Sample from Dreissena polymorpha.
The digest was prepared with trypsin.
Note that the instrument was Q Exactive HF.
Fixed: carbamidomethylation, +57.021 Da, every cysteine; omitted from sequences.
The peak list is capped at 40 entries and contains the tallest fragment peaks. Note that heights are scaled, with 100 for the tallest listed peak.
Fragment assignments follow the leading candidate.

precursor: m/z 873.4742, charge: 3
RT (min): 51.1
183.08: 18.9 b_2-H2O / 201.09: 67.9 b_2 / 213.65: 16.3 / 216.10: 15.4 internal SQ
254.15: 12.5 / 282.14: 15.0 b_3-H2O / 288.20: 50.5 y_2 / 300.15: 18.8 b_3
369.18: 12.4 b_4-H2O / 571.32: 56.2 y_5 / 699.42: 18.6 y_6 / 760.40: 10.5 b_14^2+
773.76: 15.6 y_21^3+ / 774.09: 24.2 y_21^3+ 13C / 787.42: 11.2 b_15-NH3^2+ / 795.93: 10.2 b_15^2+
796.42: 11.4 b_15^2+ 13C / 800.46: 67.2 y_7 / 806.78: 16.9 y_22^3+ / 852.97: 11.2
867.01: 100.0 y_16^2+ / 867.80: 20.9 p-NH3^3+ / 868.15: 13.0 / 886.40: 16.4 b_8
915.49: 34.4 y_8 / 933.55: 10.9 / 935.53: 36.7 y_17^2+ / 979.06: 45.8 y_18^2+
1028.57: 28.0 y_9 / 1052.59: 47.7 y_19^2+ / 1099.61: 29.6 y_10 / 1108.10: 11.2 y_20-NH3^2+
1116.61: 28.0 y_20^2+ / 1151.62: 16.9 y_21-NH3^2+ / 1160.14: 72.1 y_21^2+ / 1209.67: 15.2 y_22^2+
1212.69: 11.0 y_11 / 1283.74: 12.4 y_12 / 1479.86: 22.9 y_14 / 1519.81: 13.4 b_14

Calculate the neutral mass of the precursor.
Subtract 1.00728 from the m/z and multiply the result by 3: 2617.401 Da.

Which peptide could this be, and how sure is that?
EAVSQFSHPRPVAIALDTKGPEIR (99%)